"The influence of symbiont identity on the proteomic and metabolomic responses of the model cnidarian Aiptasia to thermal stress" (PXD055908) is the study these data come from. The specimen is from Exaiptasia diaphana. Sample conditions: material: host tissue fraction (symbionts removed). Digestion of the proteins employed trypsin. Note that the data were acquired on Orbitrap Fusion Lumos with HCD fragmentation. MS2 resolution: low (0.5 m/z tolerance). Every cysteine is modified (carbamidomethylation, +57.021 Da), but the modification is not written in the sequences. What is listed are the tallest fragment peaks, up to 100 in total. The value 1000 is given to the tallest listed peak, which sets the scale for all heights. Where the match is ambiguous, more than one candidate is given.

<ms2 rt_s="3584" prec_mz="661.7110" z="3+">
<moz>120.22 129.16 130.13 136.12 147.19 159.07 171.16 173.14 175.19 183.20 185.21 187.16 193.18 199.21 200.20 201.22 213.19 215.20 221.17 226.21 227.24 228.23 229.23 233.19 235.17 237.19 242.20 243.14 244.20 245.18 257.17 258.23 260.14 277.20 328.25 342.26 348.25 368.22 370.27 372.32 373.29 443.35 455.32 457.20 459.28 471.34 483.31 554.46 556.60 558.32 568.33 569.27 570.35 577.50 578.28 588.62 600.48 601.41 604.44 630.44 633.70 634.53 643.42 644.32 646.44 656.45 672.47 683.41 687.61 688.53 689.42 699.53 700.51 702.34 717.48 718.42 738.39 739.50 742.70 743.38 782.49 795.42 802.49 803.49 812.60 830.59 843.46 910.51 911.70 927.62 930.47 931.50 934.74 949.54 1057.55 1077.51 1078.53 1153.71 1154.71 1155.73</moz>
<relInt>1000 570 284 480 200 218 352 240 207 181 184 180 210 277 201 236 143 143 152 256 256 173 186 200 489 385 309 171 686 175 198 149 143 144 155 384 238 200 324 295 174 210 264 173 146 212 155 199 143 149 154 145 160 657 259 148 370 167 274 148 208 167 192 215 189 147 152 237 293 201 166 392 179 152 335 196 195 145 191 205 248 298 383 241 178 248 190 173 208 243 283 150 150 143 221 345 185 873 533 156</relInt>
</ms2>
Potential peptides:
#1 IGAQIYALPEDLVEVKPK | 99%
PTMs: none
Monoisotopic mass: 1982.1088 Da
Mass error: +1.2 ppm
Bond coverage: 14 of 17
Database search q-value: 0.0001
Species: Exaiptasia diaphana
Measured neutral mass: 1982.111 Da
Order not shown by the fragments: I1-G2, P9-D11
Assigned peaks: y1-H2O (129.16); imm. Y (136.12); y1 (147.19); b2 (171.16); y2-H2O (226.21); y2-NH3 (227.24); b3 (242.20); y2 (244.20); a4 (342.26); b4 (370.27); y3 (372.32); y4 (471.34); b5 (483.31); y10 2+ (577.50); y5 (600.48); y5 M+1 (601.41); b6 (646.44); y6 (699.53); y6 M+1 (700.51); b7 (717.48); b7 M+1 (718.42); y7 (812.60); b8 (830.59); y8 or b9 (927.62); y10 (1153.71); y10 M+1 (1154.71)